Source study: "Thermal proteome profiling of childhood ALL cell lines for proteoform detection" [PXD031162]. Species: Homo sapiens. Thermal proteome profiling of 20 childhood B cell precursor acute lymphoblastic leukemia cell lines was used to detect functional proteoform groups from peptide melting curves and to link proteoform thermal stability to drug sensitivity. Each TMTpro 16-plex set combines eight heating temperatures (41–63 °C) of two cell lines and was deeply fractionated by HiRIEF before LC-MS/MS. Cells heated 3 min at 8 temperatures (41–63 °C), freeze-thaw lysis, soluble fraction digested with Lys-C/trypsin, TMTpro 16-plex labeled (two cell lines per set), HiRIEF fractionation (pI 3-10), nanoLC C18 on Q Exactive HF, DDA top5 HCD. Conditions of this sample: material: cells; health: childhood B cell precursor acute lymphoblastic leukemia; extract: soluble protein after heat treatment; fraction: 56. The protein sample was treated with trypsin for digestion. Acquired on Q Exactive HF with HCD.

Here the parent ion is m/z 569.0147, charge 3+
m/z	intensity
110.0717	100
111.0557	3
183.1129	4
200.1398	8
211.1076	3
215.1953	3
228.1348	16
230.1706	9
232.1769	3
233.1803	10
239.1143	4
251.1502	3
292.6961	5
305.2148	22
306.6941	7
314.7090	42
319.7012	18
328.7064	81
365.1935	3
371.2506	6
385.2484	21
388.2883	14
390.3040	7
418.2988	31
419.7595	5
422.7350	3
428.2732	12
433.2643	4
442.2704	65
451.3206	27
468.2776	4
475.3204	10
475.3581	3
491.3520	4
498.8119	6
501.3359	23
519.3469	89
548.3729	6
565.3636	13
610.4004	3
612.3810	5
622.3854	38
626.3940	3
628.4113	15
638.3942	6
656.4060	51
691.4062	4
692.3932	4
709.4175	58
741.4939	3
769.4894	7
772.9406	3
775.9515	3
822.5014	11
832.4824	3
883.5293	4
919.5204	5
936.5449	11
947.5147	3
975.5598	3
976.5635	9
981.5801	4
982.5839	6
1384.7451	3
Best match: (tmtpro)-LTHLNLSGNK(tmtpro) - confident, 99%
PTMs: a TMTpro tag on the N-terminus and a TMTpro tag on K10 | Theoretical neutral mass: 1704.0179 Da | Cleavages seen: 9 of 9 | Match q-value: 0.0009 | Observed mass: 1704.022 Da | Cleavage: one end was not made by the enzyme | Order taken from the database: none
Peak identities:
ion	m/z
imm. H	110.0717
int LN-CO	200.1398
int LN	228.1348
int TH	239.1143
int HL	251.1502
intact tag	305.2148
b(3)-H2O++	319.7012
b(3)++	328.7064
int HLN	365.1935
b(4)++	385.2484
a(1)	390.3040
b(1)	418.2988
b(5)-H2O++	433.2643
b(5)++	442.2704
y(1)	451.3206
a(2)	491.3520
b(6)++	498.8119
b(2)-H2O	501.3359
b(2)	519.3469
y(2)	565.3636
y(3)	622.3854
a(3)	628.4113
b(3)-H2O	638.3942
b(3)	656.4060
y(4)-H2O	691.4062
y(4)-NH3	692.3932
y(4)	709.4175
a(4)	741.4939
b(4)	769.4894
y(5)	822.5014
b(5)	883.5293
y(6)-NH3	919.5204
y(6)	936.5449